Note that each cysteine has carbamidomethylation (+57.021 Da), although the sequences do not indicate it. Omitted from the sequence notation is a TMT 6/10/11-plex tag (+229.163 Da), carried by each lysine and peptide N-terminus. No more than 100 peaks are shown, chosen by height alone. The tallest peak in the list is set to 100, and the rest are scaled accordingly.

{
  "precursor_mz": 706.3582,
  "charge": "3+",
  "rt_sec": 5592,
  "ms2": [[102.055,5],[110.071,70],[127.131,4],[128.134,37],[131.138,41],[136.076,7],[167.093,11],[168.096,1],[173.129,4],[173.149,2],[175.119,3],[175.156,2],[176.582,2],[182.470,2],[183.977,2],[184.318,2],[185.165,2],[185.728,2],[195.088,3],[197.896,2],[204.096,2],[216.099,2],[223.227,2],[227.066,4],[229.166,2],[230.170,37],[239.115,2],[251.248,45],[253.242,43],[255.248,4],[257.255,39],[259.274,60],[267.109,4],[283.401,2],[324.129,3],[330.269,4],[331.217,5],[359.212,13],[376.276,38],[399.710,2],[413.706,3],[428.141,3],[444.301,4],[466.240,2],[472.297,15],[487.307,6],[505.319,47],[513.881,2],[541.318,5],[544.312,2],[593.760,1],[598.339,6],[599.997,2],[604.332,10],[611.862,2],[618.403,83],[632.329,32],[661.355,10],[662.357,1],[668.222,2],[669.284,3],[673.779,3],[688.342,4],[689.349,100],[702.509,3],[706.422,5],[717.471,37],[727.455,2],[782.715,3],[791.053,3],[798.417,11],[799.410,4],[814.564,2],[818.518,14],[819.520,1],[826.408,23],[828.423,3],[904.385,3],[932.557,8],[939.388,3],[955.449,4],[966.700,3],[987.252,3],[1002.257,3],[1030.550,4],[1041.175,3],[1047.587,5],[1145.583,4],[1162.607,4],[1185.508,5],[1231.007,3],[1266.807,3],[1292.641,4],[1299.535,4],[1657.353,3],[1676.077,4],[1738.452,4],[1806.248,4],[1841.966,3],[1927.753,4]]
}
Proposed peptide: ELCGHEDDNTVLEK - confident
Modified residues: only the fixed ones; Precursor mass error: +0.7 ppm; Explained intensity: 66%
Peaks accounted for: y1 376.276, y2 505.319, y3 618.403, y4 717.471, y5 818.518, y6 932.557, y7 1047.587, y8 1162.607, b1 359.212, b2 472.297, b3 632.329, b4 689.349, b5 826.408, b5^2+ 413.706, b6 955.449, b8 1185.508, b9 1299.535, y2-18 487.307, y8-17 1145.583, a1 331.217, a2 444.301, a3 604.332, a4 661.355, a5 798.417, GH-28 internal 167.093, GH internal 195.088, NT internal 216.099, HE-28 internal 239.115, HE internal 267.109, GHE internal 324.129, imm E 102.055, imm H 110.071, whole tag 230.170, tag reporter 127.131, tag reporter 128.134, tag reporter 131.138, GH-28 internal 13C 168.096, a4 13C 662.357, y5 13C 819.520

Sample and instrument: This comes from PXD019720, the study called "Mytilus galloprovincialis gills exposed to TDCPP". The sample was prepared from Mytilus galloprovincialis. Recorded for this sample: run type: fraction series; material: gills; mixed conditions: control, solvent control (acetone) and TDCPP 10 µg/L at 7 and 28 days; extract: high pH reversed-phase peptide fraction; fraction: fraction 1. The protease here was trypsin. MS used: LTQ Orbitrap Elite.